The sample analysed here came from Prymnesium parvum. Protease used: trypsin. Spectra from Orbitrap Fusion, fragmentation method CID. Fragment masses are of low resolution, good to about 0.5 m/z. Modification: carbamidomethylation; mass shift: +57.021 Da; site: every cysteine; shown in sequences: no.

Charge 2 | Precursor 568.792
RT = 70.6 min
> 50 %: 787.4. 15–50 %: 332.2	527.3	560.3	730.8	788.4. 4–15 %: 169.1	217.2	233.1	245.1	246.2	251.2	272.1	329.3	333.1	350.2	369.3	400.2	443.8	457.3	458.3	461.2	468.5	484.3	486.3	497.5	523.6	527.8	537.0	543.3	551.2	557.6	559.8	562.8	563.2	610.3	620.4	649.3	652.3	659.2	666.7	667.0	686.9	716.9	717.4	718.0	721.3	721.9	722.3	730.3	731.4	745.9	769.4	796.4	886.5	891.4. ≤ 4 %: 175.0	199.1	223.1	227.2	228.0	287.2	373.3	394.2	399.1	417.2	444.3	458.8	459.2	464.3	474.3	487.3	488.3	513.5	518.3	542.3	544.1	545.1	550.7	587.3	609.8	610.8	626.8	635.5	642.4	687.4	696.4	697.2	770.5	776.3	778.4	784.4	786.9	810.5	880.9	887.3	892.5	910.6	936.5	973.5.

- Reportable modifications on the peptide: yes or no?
  No, nothing to report.

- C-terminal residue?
  Lysine, written K.

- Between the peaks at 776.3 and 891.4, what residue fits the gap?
  Taking the difference yields 115.1, in agreement with aspartate (D), residue mass 115.0.

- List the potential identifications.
  1. YSVPTDLDVK | 98%

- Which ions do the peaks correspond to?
  223.1 (a2+); 233.1 (b2-H2O+); 246.2 (y2+); 251.2 (b2+); 332.2 (b3-H2O+); 350.2 (b3+); 443.8 (y8++); 457.3 (y4-NH3+); 474.3 (y4+); 559.8 (prec-H2O++); 769.4 (y7-H2O+); 776.3 (b7+); 787.4 (y7+); 788.4 (y7+ 13C); 886.5 (y8+); 887.3 (y8+ 13C); 891.4 (b8+); 892.5 (b8+ 13C); 973.5 (y9+)